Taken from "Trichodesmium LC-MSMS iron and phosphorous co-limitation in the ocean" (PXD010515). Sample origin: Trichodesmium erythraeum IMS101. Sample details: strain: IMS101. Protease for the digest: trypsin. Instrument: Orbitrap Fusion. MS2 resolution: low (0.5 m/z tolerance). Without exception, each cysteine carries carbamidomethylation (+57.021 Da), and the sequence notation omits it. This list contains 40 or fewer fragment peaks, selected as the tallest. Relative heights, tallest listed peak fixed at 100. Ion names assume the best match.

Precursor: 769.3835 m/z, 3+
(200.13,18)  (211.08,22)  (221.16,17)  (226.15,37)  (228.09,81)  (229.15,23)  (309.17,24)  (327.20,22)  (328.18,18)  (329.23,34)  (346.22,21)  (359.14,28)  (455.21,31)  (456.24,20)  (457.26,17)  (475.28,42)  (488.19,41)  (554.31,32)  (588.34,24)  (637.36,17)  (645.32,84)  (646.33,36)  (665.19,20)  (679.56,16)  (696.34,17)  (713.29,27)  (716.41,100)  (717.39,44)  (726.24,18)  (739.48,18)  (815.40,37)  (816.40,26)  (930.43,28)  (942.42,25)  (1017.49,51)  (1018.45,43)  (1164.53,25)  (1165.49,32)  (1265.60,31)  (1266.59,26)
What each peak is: 346.22 = y3+ +QAK, 475.28 = y4+ +E, 588.34 = y5+ +I, 645.32 = y6+ +G, 716.41 = y7+ +A, 815.40 = y8+ +V, 930.43 = y9+ +D, 1017.49 = y10+ +S, 1164.53 = y11+ +F, 1265.60 = y12+ +T, 228.09 = b2+ +VQ, 359.14 = b3+ +M, 488.19 = b4+ +E, 713.29 = b6+ +PQ, 942.42 = b8+ +TQ, 211.08 = b2-NH3+, 696.34 = b6-NH3+, 200.13 = a2+ or y2-H2O+, 646.33 = y6+ M+1, 717.39 = y7+ M+1, 1266.59 = y12+ M+1
Call: VQMEPQTQVTFSDVAGIEQAK, 0.99
PTMs: none
Chemical formula: C99H160N26O35S
Calculated mass: 2305.1260 Da
Backbone bonds with an ion: 15 of 20
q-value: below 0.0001
Neutral mass: 2305.129 Da